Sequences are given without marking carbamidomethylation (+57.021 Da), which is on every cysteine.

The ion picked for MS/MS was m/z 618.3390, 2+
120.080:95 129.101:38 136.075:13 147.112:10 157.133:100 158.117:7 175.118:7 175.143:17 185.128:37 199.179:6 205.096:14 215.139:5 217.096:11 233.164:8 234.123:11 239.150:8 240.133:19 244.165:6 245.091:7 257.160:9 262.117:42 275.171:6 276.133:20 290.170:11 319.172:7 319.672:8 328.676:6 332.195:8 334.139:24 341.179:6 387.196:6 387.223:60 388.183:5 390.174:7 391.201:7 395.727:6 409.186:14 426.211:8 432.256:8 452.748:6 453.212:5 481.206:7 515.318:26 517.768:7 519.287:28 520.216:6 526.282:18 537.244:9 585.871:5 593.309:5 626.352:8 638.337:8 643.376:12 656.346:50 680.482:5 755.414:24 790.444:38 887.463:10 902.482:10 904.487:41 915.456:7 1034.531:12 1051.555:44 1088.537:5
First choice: no confident match

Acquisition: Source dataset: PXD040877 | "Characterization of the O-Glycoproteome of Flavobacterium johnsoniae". Biological source: Flavobacterium johnsoniae UW101. The peptides come from proteins digested with trypsin. Acquisition was done on Orbitrap Fusion Lumos.